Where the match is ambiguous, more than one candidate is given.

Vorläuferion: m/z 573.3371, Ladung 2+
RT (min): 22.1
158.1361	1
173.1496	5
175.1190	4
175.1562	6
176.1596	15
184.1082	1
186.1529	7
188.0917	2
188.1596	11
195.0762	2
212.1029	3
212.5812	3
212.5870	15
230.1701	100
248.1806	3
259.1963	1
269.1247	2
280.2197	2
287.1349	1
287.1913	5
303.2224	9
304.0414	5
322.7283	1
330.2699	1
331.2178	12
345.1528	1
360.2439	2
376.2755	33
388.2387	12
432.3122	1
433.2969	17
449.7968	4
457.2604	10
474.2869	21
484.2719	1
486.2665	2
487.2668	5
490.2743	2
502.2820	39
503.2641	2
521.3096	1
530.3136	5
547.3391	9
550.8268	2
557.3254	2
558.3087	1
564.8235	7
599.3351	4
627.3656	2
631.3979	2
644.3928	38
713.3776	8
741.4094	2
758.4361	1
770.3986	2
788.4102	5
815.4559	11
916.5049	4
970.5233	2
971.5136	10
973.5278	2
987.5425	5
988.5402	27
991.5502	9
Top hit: [TMT6plex]-TGNPNGK[TMT6plex] 0.99
PTMs: a TMT 6/10/11-plex tag on the N-terminus and a TMT 6/10/11-plex tag on K7 | Chemical formula: C43[13C]8H86N12[15N]2O15 | Calculated mass: 1144.6606 Da | Error: -0.8 ppm | Share of listed intensity explained: 64% | Stretches of unproven order: none
Peaks accounted for: 184.1082 internal NP-CO, 212.1029 internal NP, 230.1701 whole tag, 269.1247 internal GNP, 303.2224 a1, 331.2178 b1, 360.2439 a2, 376.2755 y1, 388.2387 b2, 433.2969 y2, 474.2869 a3, 484.2719 b3-H2O, 502.2820 b3, 530.3136 y3-NH3, 547.3391 y3, 564.8235 parent-NH3++, 599.3351 b4, 627.3656 y4-NH3, 644.3928 y4, 713.3776 b5, 741.4094 y5-NH3, 758.4361 y5, 770.3986 b6, 815.4559 y6

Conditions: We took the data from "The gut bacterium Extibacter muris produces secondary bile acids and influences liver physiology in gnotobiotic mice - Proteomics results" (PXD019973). Material from Mus musculus was analysed. Sample conditions: material: liver. Protein cleavage by trypsin. The data come from Q Exactive HF.